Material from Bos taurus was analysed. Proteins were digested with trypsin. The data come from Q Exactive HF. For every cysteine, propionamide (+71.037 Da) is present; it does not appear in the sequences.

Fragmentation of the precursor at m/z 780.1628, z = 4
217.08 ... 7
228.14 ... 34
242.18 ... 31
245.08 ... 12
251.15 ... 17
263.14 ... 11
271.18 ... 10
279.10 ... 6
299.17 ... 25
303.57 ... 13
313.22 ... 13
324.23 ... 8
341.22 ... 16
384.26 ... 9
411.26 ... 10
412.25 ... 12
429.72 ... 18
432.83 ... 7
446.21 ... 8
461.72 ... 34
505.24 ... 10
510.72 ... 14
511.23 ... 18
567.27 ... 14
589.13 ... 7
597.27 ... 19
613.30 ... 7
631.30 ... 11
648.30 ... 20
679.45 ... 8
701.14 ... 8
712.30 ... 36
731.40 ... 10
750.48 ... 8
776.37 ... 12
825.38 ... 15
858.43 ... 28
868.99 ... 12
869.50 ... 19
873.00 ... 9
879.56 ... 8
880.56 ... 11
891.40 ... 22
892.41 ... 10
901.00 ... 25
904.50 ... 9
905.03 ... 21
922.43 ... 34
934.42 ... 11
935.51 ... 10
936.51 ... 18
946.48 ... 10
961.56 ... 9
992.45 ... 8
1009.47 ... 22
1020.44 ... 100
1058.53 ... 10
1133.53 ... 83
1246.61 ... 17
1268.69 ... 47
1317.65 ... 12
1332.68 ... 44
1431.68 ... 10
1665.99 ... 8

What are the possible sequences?
IHQSFYDELLAGGILKPLISPIDGM[Oxidation]VM[Oxidation]K
Assignment confidence: almost certain, 99%

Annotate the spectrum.
b8 = 1020.44, b9 = 1133.53, y12-CH4SO = 1268.69, y12 = 1332.68, y6 = 712.30, y8++ = 461.72, y8 = 922.43, int. GGI = 228.14, int. LK = 242.18, y8-CH4SO = 858.43, int. LAGG = 299.17, y17++ = 901.00, b7 = 891.40, y9 = 1009.47, y6-CH4SO = 648.30, y5 = 597.27, y8-CH4SO++ = 429.72, b8++ M+1 = 511.23, y18++ = 936.51, b10 = 1246.61, b2 = 251.15, int. GGIL = 341.22, y7 = 825.38, b8++ = 510.72, b9++ = 567.27, int. DE = 245.08, b11 = 1317.65, b6 = 776.37, y9++ = 505.24, int. PLIS = 411.26, b13 = 1431.68, b7++ = 446.21, y9-NH3 = 992.45, int. PLI = 324.23, b5 = 613.30, int. DE-CO = 217.08, int. YD = 279.10

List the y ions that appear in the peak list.
y5, y6, y7, y8, y9, y12, y17 and y18.

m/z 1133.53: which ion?
mz=1133.53; ion=b9; description=the first 9 residues (IHQSFYDEL), charge 1+

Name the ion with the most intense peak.
You are looking at b8 at m/z 1020.44, which corresponds to the first 8 residues (IHQSFYDE), charge 1+.